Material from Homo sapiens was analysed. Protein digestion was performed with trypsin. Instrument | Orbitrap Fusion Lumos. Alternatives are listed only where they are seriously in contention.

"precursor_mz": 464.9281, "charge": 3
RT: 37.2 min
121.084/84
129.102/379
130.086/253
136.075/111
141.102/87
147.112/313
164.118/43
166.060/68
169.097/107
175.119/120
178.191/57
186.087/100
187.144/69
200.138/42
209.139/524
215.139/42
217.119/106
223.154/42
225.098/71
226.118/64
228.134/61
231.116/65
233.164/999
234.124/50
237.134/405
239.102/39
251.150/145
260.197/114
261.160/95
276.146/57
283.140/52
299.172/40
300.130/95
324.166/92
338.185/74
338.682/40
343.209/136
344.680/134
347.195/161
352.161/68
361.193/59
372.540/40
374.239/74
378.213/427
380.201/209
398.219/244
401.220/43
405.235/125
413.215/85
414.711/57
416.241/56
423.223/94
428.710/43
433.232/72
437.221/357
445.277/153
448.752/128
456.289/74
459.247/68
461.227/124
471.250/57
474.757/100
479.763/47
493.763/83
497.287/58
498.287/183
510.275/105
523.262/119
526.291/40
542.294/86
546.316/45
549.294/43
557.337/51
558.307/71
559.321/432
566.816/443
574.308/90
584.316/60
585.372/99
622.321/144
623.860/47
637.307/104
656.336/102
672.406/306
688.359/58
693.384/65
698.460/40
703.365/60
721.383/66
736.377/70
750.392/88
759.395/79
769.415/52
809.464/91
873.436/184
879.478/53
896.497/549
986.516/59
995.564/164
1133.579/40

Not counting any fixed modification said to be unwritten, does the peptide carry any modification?
Negative.

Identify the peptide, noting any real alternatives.
FIHVSHLNANIK - near certain, 99%

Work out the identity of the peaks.
147.112 (y1); 260.197 (y2); 374.239 (y3); 445.277 (y4); 559.321 (y5); 672.406 (y6); 809.464 (y7); 405.235 (y7²⁺); 896.497 (y8); 448.752 (y8²⁺); 995.564 (y9); 498.287 (y9²⁺); 566.816 (y10²⁺); 378.213 (y10³⁺); 261.160 (b2); 398.219 (b3); 497.287 (b4); 584.316 (b5); 721.383 (b6); 361.193 (b6²⁺); 474.757 (b8²⁺); 510.275 (b9²⁺); 1133.579 (b10); 129.102 (y1-H2O); 130.086 (y1-NH3); 542.294 (y5-NH3); 879.478 (y8-NH3); 558.307 (y10-NH3²⁺); 703.365 (b6-H2O); 233.164 (a2); 693.384 (a6); 186.087 (int NA); 200.138 (int LN-CO); 209.139 (int HV-CO); 223.154 (int IH-CO); 225.098 (int SH); 228.134 (int LN); 237.134 (int HV); 251.150 (int IH); 299.172 (int LNA); 300.130 (int NAN); 324.166 (int HVS); 338.185 (int SHL); 413.215 (int LNAN); 461.227 (int HVSH)